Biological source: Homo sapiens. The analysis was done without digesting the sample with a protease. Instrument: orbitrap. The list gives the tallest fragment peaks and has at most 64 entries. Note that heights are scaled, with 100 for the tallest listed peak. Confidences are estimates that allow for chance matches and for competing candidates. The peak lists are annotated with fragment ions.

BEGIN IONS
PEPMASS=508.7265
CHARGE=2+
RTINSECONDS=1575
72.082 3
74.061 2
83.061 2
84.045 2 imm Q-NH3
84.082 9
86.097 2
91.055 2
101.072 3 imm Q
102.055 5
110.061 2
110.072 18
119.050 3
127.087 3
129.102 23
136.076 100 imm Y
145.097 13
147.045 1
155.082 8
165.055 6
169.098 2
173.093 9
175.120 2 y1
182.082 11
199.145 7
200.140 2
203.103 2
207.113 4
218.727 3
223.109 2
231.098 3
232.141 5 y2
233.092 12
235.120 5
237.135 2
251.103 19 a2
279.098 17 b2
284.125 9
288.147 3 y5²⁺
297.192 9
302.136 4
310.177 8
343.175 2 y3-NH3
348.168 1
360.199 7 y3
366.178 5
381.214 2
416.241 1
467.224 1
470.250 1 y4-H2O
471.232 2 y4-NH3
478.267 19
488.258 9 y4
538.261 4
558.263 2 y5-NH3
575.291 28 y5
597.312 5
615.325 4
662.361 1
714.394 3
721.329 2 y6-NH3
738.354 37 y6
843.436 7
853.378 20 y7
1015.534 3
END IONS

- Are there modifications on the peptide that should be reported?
  Modifications to report: none.

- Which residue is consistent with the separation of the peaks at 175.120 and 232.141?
  Spacing 57.021 -> glycine (G), residue mass 57.021.

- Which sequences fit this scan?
  YDYSQQGR
Assignment confidence: near certain, 99%
Another precursor seems to contribute: ATEVHPAKY, 2+, precursor 508.26. Ions: b2 = 173.093 | y1 = 182.082 | b3 = 302.136 | y2 = 310.177 | y3 = 381.214 | y4 = 478.267 | b5 = 538.261 | y5 = 615.325 | y6 = 714.394 | y7 = 843.436